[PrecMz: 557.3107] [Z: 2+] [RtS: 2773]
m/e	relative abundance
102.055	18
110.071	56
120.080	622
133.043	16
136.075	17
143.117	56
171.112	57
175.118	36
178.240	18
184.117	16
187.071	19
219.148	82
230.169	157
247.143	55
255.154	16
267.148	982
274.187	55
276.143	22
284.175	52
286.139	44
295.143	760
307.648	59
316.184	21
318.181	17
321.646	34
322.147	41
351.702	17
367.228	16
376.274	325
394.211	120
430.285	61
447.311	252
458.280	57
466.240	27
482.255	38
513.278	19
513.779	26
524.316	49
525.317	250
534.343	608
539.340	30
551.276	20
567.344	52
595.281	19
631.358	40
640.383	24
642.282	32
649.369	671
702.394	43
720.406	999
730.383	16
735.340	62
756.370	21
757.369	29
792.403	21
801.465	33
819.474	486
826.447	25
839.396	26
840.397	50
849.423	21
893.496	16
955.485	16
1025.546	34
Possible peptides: {"FFVADSAK(tmt)": "firm"}
Modified residues: a TMT 6/10/11-plex tag on K8; Molecular formula: C50[13C]4H81N10[15N]O14; Precursor mass error: -0.0 ppm; Bond coverage: 6 of 7; Source protein: Succinate--CoA ligase [ADP-forming] subunit beta, mitochondrial (SUCLG2, A0ABI7W6B3); Location: 59-66; Taxon: Felis catus; Stretches of unproven order: none
Peak identities:
* 376.274 = y_1
* 447.311 = y_2
* 534.343 = y_3
* 649.369 = y_4
* 720.406 = y_5
* 819.474 = y_6
* 295.143 = b_2
* 394.211 = b_3
* 430.285 = y_2-NH3
* 631.358 = y_4-H2O
* 316.184 = y_4-H2O^2
* 702.394 = y_5-H2O
* 351.702 = y_5-H2O^2
* 801.465 = y_6-H2O
* 267.148 = a_2
* 143.117 = int(VA-CO)
* 171.112 = int(VA)
* 187.071 = int(AD)
* 219.148 = int(FV-CO)
* 247.143 = int(FV)
* 286.139 = int(VAD)
* 318.181 = int(FVA)
* 120.080 = immonium F
* 230.169 = tag ion

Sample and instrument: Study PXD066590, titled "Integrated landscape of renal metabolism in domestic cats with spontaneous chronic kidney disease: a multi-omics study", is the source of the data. Sample: Felis catus. Sample conditions: material: kidney cortex. Cleavage enzyme: trypsin. Acquisition instrument: Orbitrap Fusion Lumos.